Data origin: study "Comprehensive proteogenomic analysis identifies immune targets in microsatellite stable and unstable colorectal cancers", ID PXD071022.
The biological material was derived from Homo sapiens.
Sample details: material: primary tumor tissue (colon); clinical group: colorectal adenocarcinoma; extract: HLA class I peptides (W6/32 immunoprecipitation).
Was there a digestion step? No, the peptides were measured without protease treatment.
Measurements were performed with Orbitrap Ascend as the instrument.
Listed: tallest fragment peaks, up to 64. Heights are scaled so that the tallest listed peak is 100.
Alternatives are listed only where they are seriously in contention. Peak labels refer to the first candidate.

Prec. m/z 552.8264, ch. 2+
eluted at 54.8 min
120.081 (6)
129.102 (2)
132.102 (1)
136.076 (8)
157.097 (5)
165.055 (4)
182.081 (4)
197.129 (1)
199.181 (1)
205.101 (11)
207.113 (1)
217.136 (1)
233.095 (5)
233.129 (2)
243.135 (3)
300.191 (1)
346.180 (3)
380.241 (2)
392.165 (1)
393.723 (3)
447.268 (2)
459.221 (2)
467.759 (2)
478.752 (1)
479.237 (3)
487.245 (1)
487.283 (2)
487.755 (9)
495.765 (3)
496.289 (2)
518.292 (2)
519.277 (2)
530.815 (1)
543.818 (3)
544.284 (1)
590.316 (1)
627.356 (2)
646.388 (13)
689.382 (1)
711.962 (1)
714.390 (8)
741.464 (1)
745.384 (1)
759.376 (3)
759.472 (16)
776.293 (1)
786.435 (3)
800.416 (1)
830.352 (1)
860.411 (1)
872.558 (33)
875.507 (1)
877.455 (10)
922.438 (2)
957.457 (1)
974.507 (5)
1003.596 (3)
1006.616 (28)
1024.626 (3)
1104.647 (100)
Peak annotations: 132.10 y(1), 518.29 y(4), 646.39 y(5), 759.47 y(6), 380.24 y(6) 2+, 872.56 y(7), 1003.60 y(8), 233.10 b(2), 346.18 b(3), 487.28 b(8) 2+, 243.14 y(2)-H2O, 741.46 y(6)-H2O, 205.10 a(2), 543.82 parent-H2O 2+, 1104.65 parent
Likeliest peptide: TMILKRTEL
Probability correct: 99%
Modifications: none
Elemental formula: C48H89N13O14S
Calculated monoisotopic mass: 1103.6373 Da
Matched intensity: 58%
Bonds covered: 6 of 8
From protein: Cytohesin-interacting protein (CYTIP, O60759)
Location: 166-174
Organism: Homo sapiens
Looks chimeric with: MPYSNGRPAL, 2+, precursor 553.28. Ions: 300.19 y(3), 392.17 b(3), 627.36 y(6), 714.39 y(7), 877.46 y(8), 974.51 y(9)